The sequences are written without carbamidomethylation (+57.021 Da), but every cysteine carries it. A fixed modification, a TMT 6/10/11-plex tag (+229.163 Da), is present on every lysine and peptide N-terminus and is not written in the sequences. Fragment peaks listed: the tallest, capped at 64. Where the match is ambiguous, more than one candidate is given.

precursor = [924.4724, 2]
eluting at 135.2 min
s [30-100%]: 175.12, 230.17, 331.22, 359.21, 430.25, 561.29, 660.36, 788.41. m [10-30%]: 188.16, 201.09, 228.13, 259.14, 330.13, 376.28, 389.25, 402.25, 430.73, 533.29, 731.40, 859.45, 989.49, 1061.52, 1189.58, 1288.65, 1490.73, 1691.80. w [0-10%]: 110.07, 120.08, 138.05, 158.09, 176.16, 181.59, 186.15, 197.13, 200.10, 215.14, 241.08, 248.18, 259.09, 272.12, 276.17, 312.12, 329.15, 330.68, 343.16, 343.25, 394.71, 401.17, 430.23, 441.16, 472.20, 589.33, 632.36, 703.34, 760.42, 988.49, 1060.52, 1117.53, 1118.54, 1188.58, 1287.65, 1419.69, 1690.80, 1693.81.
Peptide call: EAMVQAEEAAAEITR (99%)
Modified residues: only the fixed ones
Formula: C74[13C]4H131N20[15N]O28S
Theoretical neutral mass: 1846.9298 Da
Explained intensity: 81%
Cleavages seen: 13 of 14
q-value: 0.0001
Precursor neutral mass: 1846.930 Da
Order not shown by the fragments: A11-E12
Interpreted peaks: 158.09 [y1-17]; 175.12 [y1]; 197.13 [internal-IT-18]; 200.10 [internal-QA]; 201.09 [internal-AE]; 215.14 [internal-IT]; 228.13 [internal-VQ]; 230.17 [tag ion]; 241.08 [internal-EE-18]; 259.09 [internal-EE]; 259.14 [y2-17]; 272.12 [internal-EAA]; 276.17 [y2]; 312.12 [internal-AEE-18]; 329.15 [internal-QAE]; 330.13 [internal-AEE]; 331.22 [a1]; 343.16 [internal-EAAA]; 359.21 [b1]; 389.25 [y3]; 401.17 [internal-AEEA]; 402.25 [a2]; 430.25 [b2]; 430.73 [y8(2+)]; 533.29 [a3]; 561.29 [b3]; 589.33 [y5]; 632.36 [a4]; 660.36 [b4]; 731.40 [y7]; 760.42 [a5]; 788.41 [b5]; 859.45 [b6]; 988.49 [b7]; 989.49 [y9]; 1060.52 [y10]; 1117.53 [b8]; 1118.54 [b8 13C]; 1188.58 [b9]; 1287.65 [y12]; 1288.65 [y12 13C]

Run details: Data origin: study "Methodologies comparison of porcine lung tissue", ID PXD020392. Origin (species): Sus scrofa domesticus. Sample details: material: lung tissue; tmt mix: control and hydrogen sulfide inhalation lung samples; fraction: fraction 4. The enzyme used for digestion was trypsin. Mass spectrometer: Orbitrap Fusion Lumos. Fragmentation method: HCD.